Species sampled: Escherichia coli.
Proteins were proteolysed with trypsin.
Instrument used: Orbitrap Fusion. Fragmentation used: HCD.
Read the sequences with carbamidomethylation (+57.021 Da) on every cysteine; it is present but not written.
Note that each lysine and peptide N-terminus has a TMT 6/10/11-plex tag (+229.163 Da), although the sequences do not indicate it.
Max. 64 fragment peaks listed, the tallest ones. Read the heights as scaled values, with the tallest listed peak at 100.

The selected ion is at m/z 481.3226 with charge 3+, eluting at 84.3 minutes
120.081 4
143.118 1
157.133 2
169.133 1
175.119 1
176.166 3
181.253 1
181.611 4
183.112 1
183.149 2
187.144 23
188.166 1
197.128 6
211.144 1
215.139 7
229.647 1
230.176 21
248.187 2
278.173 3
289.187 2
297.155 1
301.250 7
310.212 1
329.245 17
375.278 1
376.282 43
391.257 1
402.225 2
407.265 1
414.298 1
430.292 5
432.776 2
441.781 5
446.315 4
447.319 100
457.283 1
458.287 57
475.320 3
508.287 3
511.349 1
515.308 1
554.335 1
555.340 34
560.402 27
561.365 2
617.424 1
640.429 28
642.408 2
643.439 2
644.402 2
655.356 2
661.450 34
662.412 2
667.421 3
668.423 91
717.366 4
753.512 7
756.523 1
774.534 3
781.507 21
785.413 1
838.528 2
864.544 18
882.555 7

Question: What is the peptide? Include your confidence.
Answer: VEPLITLAK (confidence 0.99)

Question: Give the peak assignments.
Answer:
mz,ion
447.319,y(2)
668.423,b(4)
458.287,b(2)
376.282,y(1)
661.450,y(4)
555.340,b(3)
640.429,a(4)
560.402,y(3)
781.507,b(5)
864.544,b(6)-18
329.245,b(1)
882.555,b(6)
753.512,a(5)
301.250,a(1)
430.292,a(2)
774.534,y(5)
475.320,prec-18^3
643.439,y(4)-18
756.523,y(5)-18

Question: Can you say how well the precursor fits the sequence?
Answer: Calculation gives m/z 481.3180, hence an error of +9.6 ppm.

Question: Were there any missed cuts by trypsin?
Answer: None.

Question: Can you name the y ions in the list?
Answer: y1, y2, y3, y4 and y5.

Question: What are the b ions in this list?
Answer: b1, b2, b3, b4, b5 and b6.